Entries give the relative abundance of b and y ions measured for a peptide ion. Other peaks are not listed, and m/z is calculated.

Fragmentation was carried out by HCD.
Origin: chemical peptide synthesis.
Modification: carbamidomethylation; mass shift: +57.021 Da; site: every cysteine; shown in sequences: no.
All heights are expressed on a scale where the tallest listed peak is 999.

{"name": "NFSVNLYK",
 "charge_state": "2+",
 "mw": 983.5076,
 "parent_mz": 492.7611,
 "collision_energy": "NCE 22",
 "peak_list": [[147.113, 50, "y1"], [262.119, 400, "b2"], [310.176, 100, "y2"], [349.151, 30, "b3"], [423.260, 30, "y3"], [435.740, 140, "y7++"], [537.303, 90, "y4"], [636.372, 150, "y5"], [723.404, 999, "y6"], [870.472, 50, "y7"]]}

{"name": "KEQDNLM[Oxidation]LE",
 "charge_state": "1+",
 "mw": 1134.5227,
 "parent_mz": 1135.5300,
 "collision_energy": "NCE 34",
 "peak_list": [[258.145, 130, "b2"], [386.203, 320, "b3"], [408.180, 260, "y3"], [501.230, 989, "b4"], [615.273, 410, "b5"], [728.357, 999, "b6"], [875.393, 340, "b7"], [988.477, 280, "b8"]]}

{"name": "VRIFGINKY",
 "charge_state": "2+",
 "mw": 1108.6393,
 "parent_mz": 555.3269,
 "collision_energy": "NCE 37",
 "peak_list": [[182.081, 140, "y1"], [256.177, 180, "b2"], [310.176, 240, "y2"], [369.261, 70, "b3"], [424.219, 40, "y3"], [464.790, 20, "b8++"], [516.329, 170, "b4"], [537.303, 20, "y4"], [573.351, 999, "b5"], [594.325, 10, "y5"], [686.435, 669, "b6"], [800.478, 769, "b7"], [928.573, 120, "b8"]]}

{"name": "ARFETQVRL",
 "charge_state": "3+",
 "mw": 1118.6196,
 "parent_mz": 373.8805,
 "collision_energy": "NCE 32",
 "peak_list": [[132.102, 370, "y1"], [228.146, 859, "b2"], [252.632, 20, "b4++"], [288.203, 360, "y2"], [387.271, 999, "y3"], [494.770, 20, "b8++"], [504.257, 579, "b4"], [515.330, 490, "y4"], [605.304, 160, "b5"], [616.378, 110, "y5"], [733.363, 30, "b6"]]}

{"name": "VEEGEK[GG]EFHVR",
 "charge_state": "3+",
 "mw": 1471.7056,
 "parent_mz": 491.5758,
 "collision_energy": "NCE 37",
 "peak_list": [[175.119, 509, "y1"], [206.127, 50, "y3++"], [229.118, 300, "b2"], [274.187, 470, "y2"], [279.661, 20, "y4++"], [358.161, 20, "b3"], [411.246, 729, "y3"], [465.251, 170, "y6++"], [529.773, 130, "y7++"], [558.315, 809, "y4"], [622.805, 40, "y9++"], [649.804, 70, "b10++"], [687.357, 999, "y5"], [929.495, 290, "y6"], [1058.538, 60, "y7"], [1115.559, 180, "y8"]]}

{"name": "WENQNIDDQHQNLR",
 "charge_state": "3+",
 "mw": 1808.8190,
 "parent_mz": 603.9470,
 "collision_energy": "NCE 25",
 "peak_list": [[175.119, 30, "y1"], [316.129, 200, "b2"], [334.185, 40, "y5++"], [398.215, 60, "y6++"], [402.246, 40, "y3"], [430.172, 30, "b3"], [455.728, 80, "y7++"], [513.242, 120, "y8++"], [530.305, 80, "y4"], [558.231, 20, "b4"], [569.784, 90, "y9++"], [626.805, 240, "y10++"], [667.363, 70, "y5"], [672.274, 20, "b5"], [690.834, 120, "y11++"], [747.856, 999, "y12++"], [795.422, 50, "y6"], [812.377, 440, "y13++"], [818.361, 40, "b13++"], [910.449, 30, "y7"], [1025.476, 100, "y8"], [1138.560, 30, "y9"], [1252.603, 30, "y10"]]}

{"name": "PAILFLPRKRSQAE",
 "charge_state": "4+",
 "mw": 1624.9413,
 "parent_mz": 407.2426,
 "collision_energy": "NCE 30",
 "peak_list": [[148.060, 350, "y1"], [169.097, 629, "b2"], [219.098, 50, "y2"], [282.181, 390, "b3"], [395.265, 380, "b4"], [469.958, 60, "b12+++"], [486.273, 999, "y8++"], [493.637, 170, "b13+++"], [542.334, 170, "b5"], [542.815, 300, "y9++"], [616.349, 539, "y10++"], [672.891, 569, "y11++"], [729.433, 60, "y12++"]]}

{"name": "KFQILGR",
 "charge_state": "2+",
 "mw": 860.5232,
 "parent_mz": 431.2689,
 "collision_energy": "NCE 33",
 "peak_list": [[175.119, 140, "y1"], [232.140, 80, "y2"], [276.171, 60, "b2"], [345.224, 160, "y3"], [404.229, 30, "b3"], [458.309, 320, "y4"], [517.313, 10, "b4"], [586.367, 759, "y5"], [733.436, 999, "y6"]]}

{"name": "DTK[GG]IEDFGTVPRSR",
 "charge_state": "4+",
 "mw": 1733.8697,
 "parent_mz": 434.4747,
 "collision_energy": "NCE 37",
 "peak_list": [[175.119, 200, "y1"], [217.082, 90, "b2"], [258.156, 210, "y4++"], [262.151, 80, "y2"], [307.690, 80, "y5++"], [358.214, 130, "y6++"], [386.725, 929, "y7++"], [418.252, 20, "y3"], [459.220, 300, "b3"], [460.259, 999, "y8++"], [515.305, 280, "y4"], [517.773, 490, "y9++"], [572.304, 30, "b4"], [582.294, 380, "y10++"], [614.373, 30, "y5"], [638.836, 140, "y11++"], [715.421, 40, "y6"], [737.370, 220, "b12++"], [772.442, 110, "y7"]]}

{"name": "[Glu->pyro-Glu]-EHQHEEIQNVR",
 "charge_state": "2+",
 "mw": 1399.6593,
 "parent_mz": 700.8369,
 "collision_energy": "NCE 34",
 "peak_list": [[175.119, 250, "y1"], [249.098, 809, "b2"], [274.187, 80, "y2"], [377.157, 829, "b3"], [386.654, 20, "b6++"], [388.230, 170, "y3"], [512.762, 310, "y8++"], [514.216, 300, "b4"], [516.289, 330, "y4"], [564.247, 50, "b9++"], [576.791, 60, "y9++"], [629.373, 330, "y5"], [643.258, 280, "b5"], [645.321, 20, "y10++"], [758.416, 599, "y6"], [772.301, 290, "b6"], [885.385, 140, "b7"], [887.458, 999, "y7"], [1013.444, 60, "b8"], [1024.517, 979, "y8"], [1127.486, 80, "b9"], [1152.576, 140, "y9"], [1226.555, 40, "b10"]]}